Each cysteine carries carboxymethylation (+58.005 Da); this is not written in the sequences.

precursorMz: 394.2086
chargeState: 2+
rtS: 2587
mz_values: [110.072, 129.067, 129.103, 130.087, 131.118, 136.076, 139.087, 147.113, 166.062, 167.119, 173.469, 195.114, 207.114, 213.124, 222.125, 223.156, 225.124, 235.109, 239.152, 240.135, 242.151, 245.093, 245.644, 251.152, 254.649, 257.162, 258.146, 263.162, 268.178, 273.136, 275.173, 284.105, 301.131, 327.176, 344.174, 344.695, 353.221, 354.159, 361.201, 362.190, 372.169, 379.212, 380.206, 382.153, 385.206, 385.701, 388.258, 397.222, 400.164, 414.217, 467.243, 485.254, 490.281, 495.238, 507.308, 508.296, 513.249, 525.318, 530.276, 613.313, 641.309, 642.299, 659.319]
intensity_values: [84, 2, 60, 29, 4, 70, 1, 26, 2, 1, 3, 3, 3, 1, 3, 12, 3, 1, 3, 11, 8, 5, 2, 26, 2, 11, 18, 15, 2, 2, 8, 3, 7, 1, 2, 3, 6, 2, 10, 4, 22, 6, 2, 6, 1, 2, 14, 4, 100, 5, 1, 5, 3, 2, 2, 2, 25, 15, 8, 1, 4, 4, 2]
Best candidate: (fo)-AYHAGLK [favoured]
Fragment ions:
m/z 110.07: imm(H)
m/z 129.07: AG internal
m/z 129.10: y1-H2O
m/z 130.09: y1-NH3
m/z 136.08: imm(Y)
m/z 147.11: y1
m/z 235.11: a2
m/z 242.15: AGL internal
m/z 245.09: b2-H2O
m/z 254.65: y5-NH3++
m/z 263.16: y5++
m/z 273.14: YH-CO internal
m/z 301.13: YH internal
m/z 344.70: y6++
m/z 372.17: a3
m/z 379.21: HAGL internal
m/z 382.15: b3-H2O
m/z 385.21: prec-H2O++
m/z 385.70: prec-NH3++
m/z 388.26: y4
m/z 400.16: b3
m/z 508.30: y5-NH3
m/z 525.32: y5
m/z 613.31: a6
m/z 641.31: b6

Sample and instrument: The sample comes from Homo sapiens. Conditions of this sample: material: immortalized podocytes, streptavidin pulldown; treatment: BioID bait Rac1; genotype: nucleotide-free mutant. Digested with trypsin. Data were collected on Orbitrap Fusion.